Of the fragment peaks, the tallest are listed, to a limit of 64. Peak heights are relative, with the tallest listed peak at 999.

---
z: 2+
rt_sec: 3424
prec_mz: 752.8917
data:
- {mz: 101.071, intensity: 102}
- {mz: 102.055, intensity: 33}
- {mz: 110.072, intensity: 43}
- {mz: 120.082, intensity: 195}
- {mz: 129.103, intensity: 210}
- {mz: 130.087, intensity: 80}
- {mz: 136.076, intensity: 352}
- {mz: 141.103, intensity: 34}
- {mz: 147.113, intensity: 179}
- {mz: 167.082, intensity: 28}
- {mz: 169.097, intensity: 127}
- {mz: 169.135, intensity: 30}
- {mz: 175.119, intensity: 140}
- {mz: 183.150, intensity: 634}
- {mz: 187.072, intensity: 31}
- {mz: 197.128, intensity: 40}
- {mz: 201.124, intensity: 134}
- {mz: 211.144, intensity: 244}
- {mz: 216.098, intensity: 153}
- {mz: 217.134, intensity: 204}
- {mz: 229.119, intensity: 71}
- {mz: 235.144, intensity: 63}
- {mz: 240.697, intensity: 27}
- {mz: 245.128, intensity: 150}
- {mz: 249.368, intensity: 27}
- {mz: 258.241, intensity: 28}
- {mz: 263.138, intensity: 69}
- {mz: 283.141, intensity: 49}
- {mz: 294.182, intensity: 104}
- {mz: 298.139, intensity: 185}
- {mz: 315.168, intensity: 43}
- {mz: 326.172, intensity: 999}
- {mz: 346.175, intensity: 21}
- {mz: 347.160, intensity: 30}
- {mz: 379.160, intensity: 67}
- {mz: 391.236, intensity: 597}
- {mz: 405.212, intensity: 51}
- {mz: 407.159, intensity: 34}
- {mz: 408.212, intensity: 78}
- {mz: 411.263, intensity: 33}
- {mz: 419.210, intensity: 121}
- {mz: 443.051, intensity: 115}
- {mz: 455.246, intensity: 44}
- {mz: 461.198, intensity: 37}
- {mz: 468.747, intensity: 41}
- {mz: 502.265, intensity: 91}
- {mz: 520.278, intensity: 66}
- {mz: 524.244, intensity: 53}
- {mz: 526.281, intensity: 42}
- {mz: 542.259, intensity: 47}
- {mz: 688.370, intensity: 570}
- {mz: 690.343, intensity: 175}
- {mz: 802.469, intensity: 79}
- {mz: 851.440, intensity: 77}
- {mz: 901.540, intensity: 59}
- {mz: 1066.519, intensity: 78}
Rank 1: PLDLSQYPAEPFK [secure, 99%]
PTMs: none | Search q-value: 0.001 | Precursor neutral mass: 1503.769 Da | Residues whose order the peaks leave open: P1-L2, P8-A9
Assignments: 101.071 (imm. Q), 102.055 (imm. E), 120.082 (imm. F), 129.103 (y1-18), 130.087 (y1-17), 136.076 (imm. Y), 141.103 (int. PA-28), 147.113 (y1), 169.097 (int. PA), 183.150 (a2), 201.124 (int. LS), 211.144 (b2), 216.098 (int. SQ), 217.134 (int. PF-28), 229.119 (int. LD), 245.128 (int. PF), 294.182 (y2), 298.139 (int. PAE), 326.172 (b3), 379.160 (int. SQY), 391.236 (y3), 502.265 (y4-18), 520.278 (y4), 526.281 (b5), 542.259 (int. PAEPF), 688.370 (y6), 851.440 (y7), 1066.519 (y9)

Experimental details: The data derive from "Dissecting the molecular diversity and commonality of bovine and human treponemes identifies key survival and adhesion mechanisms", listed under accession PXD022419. The sample: material: cell pellet. The peptides result from digestion with trypsin. Acquired on Q Exactive.